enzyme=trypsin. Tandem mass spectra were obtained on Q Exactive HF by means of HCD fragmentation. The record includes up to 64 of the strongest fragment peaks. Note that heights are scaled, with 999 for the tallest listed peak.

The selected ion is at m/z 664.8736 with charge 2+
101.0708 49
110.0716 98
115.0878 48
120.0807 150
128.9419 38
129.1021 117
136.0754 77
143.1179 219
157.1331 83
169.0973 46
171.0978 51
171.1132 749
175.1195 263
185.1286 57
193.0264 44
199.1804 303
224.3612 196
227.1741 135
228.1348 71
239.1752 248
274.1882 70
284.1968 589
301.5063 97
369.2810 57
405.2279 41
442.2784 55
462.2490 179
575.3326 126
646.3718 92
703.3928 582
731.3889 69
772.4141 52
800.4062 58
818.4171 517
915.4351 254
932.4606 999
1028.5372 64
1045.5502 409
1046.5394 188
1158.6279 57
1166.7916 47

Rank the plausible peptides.
VAIINN(deam)GALGMVR
Conf.: confident

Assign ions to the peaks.
143.1179 a2
157.1331 AI-CO internal
171.1132 b2
175.1195 y1
185.1286 AI internal
199.1804 II-CO internal
227.1741 II internal
228.1348 IN internal
274.1882 y2
284.1968 b3
405.2279 y3
462.2490 y4
575.3326 y5
646.3718 y6
703.3928 y7
818.4171 y8
915.4351 y9-NH3
932.4606 y9
1045.5502 y10
1158.6279 y11

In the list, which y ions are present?
y1, y2, y3, y4, y5, y6, y7, y8, y9, y10 and y11.

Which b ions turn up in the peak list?
b2 and b3.